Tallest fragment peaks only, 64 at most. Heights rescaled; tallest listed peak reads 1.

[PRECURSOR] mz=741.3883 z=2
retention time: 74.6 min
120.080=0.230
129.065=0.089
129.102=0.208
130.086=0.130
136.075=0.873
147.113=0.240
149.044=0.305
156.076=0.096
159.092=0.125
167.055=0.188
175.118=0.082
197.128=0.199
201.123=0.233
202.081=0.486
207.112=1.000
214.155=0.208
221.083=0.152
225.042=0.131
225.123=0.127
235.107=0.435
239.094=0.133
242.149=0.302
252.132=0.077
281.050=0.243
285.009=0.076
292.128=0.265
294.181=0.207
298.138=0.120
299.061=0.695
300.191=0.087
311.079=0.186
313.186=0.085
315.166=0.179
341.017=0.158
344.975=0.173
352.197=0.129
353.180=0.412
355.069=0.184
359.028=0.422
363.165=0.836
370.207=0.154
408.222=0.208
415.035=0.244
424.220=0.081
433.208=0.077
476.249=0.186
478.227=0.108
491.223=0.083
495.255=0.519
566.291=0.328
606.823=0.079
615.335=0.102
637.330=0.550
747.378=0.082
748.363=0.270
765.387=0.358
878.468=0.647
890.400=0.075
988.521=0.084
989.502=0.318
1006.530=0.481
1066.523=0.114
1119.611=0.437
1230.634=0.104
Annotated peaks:
ion	m/z
y1	147.113
y2	294.181
y3	408.222
y4	495.255
y5	566.291
y6	637.330
y7	765.387
y8	878.468
y9	1006.530
y10	1119.611
b2	235.107
b3	363.165
b4	476.249
y1-H2O	129.102
y1-NH3	130.086
y4-NH3	478.227
y7-H2O	747.378
y7-NH3	748.363
y9-H2O	988.521
y9-NH3	989.502
y11-NH3	1230.634
y11-H2O 2+	615.335
a2	207.112
internal-SN	202.081
internal-QL-CO	214.155
internal-QL	242.149
internal-YQ	292.128
internal-LQA	313.186
internal-QLQ	370.207
immonium F	120.080
immonium Y	136.075
Putative peptide: AYQLQLQAASNFK
ID confidence: 0.99
Mods: none
Formula: C67H104N18O20
Monoisotopic mass: 1480.7674 Da
Cleavages seen: 11 of 12
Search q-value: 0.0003
Protein match: Casein kinase II subunit beta (CSNK2B, P67870)
Taxon: Homo sapiens
Observed mass: 1480.762 Da
Order not fixed by the main ion series: A1-Y2

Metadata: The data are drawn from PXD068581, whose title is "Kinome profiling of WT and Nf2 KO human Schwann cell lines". Sample source (organism): Homo sapiens. Sample conditions: strain: hTERT ipn02.3 2lambda Schwann cell line; material: cultured Schwann cells; genotype: NF2 knockout; clone: NF2 knockout clone 3; medium: DMEM with 10% fetal bovine serum; extract: multiplexed kinase inhibitor bead (MIB) enrichment. Digested with trypsin. Mass spectrometer: Q Exactive HF. Fragmentation method: HCD.